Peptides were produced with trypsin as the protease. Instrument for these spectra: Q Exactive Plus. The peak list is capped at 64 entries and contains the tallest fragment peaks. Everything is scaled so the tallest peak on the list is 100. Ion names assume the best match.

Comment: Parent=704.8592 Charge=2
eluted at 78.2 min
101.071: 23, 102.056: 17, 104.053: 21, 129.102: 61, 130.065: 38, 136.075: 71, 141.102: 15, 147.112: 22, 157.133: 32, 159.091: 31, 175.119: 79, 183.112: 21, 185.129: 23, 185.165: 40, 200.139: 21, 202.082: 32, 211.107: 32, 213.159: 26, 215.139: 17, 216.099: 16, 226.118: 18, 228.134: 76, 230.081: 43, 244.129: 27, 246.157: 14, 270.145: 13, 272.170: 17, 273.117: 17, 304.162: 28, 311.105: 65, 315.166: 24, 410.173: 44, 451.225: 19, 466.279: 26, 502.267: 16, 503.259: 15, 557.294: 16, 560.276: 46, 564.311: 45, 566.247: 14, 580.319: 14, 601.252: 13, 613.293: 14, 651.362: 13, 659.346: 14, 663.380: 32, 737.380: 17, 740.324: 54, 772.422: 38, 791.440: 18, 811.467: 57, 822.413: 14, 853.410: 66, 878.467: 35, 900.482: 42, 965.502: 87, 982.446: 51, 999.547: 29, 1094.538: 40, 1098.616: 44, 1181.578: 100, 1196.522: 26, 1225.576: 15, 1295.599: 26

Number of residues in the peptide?
Residue count: 12.

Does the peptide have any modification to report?
No, none.

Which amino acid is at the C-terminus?
Arginine (R).

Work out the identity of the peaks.
y1 +R	175.119
y2 +E	304.162
y4 +FL	564.311
y5 +V	663.380
y6 +Q	791.440
y7 +S	878.467
y8 +S	965.502
y9 +E	1094.538
y10 +S	1181.578
b2 +IN	228.134
b3 +S	315.166
b2-17	211.107
b6-17	601.252
a2	200.139
immonium Q	101.071
immonium E	102.056

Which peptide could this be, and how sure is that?
* INSESSQVFLER, probability 0.99
Likely also present: ALDKELSSDFER, 2+, precursor 705.35. Ions: b2 185.129, y3 451.225, b5 557.294, y6 740.324, y8 982.446